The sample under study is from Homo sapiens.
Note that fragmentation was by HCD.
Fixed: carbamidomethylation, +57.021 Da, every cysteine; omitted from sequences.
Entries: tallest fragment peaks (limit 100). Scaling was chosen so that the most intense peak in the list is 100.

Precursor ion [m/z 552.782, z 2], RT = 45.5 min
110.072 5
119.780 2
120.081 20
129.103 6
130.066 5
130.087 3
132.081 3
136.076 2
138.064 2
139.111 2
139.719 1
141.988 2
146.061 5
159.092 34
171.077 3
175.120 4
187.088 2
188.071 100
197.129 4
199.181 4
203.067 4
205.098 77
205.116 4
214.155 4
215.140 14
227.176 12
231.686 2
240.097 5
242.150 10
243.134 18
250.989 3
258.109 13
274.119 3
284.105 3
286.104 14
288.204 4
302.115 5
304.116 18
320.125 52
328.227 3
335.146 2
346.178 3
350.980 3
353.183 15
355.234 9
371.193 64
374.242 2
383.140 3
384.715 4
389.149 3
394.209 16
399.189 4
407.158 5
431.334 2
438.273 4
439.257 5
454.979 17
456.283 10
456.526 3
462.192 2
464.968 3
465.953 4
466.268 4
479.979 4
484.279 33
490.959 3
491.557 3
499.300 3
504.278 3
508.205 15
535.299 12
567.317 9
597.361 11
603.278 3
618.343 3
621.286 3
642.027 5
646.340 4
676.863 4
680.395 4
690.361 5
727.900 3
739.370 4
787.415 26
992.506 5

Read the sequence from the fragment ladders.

The precursor at m/z 552.782 with charge 2+ has a neutral mass of 1103.549 Da.

y ladder, read from the C-terminal end, beginning with water plus a proton (19.018):
y1 205.098: +186.080 = W
y2 320.125: +115.027 = D
y3 407.158: +87.033 = S
y4 508.205: +101.047 = T
y5 621.286: +113.081 = L/I
Step from the last y ion to MH+: 483.27 = residues left unassigned

b ions read from the N-terminal end; the starting point is a proton (1.007):
b2 243.134: +242.127 = possibly E + L/I, or K + N (order not shown)
b3 371.193: +128.059 = Q
b4 484.279: +113.086 = L/I
b5 597.361: +113.082 = L/I

The steps fix (242.127 Da)QLLTSDW, where a mass stands for residues that they leave open. Any L could be I.

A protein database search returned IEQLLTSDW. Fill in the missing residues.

242.127 = IE (calculated 242.127)
Peptide mass: 1103.550 Da (calculated).

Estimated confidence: high, 99%
What each peak is:
* 205.098 = y1
* 320.125 = y2
* 407.158 = y3
* 508.205 = y4
* 621.286 = y5
* 243.134 = b2
* 371.193 = b3
* 484.279 = b4
* 597.361 = b5
* 187.088 = y1-H2O
* 302.115 = y2-H2O
* 389.149 = y3-H2O
* 603.278 = y5-H2O
* 353.183 = b3-H2O
* 466.268 = b4-H2O
* 680.395 = b6-H2O
* 215.140 = a2
* 456.283 = a4
* 199.181 = LL-CO internal
* 203.067 = SD internal
* 214.155 = QL-CO internal
* 227.176 = LL internal
* 240.097 = EQ-H2O internal
* 242.150 = QL internal
* 258.109 = EQ internal
* 286.104 = TSD-H2O internal
* 304.116 = TSD internal
* 355.234 = QLL internal
* 159.092 = Imm-W